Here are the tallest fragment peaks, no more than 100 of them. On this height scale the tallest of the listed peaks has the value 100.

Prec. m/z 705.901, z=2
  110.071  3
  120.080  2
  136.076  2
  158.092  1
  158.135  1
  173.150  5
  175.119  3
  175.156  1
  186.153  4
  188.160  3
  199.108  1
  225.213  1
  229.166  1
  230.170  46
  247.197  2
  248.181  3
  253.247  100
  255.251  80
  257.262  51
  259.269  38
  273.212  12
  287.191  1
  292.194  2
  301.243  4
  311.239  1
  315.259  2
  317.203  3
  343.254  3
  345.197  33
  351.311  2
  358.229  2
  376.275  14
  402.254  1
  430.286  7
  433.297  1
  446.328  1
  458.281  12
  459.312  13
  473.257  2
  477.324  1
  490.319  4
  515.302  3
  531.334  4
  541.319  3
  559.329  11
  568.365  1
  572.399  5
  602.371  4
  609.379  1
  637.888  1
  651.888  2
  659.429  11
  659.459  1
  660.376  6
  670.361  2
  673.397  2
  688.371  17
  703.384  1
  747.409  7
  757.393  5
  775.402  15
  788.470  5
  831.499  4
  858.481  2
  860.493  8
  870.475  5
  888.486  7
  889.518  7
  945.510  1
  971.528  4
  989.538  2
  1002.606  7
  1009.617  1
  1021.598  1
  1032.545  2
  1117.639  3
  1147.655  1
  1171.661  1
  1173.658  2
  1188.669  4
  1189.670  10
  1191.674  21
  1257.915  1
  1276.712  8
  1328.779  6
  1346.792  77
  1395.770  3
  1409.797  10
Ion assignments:
230.170  tag ion
345.197  b1
688.371  b4
775.402  b5
376.275  y1
459.312  y2-CH4SO
458.281  b2
559.329  b3
659.429  y4-CH4SO
860.493  a6
888.486  b6
1002.606  y7-CH4SO
889.518  y6-CH4SO
747.409  a5
430.286  a2
660.376  a4
572.399  y3-CH4SO
757.393  b5-H2O
788.470  y5-CH4SO
870.475  b6-H2O
971.528  b7-CH4SO
531.334  a3
541.319  b3-H2O
317.203  a1
670.361  b4-H2O
Peptide: [+229.1629]-DLTESLM[+15.9949]K[+229.1629] [99%]
Molecular formula: C55[13C]8H109N11[15N]2O20S; Calculated mass: 1409.7842 Da; Explained intensity: 33%; Backbone bonds with an ion: 7 of 7; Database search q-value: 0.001; Measured neutral mass: 1409.787 Da

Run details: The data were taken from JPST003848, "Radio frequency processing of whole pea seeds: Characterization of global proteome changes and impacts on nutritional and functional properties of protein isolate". Organism: Lathyrus oleraceus subsp. oleraceus. Proteins were subjected to digestion with trypsin. Spectra from Q Exactive.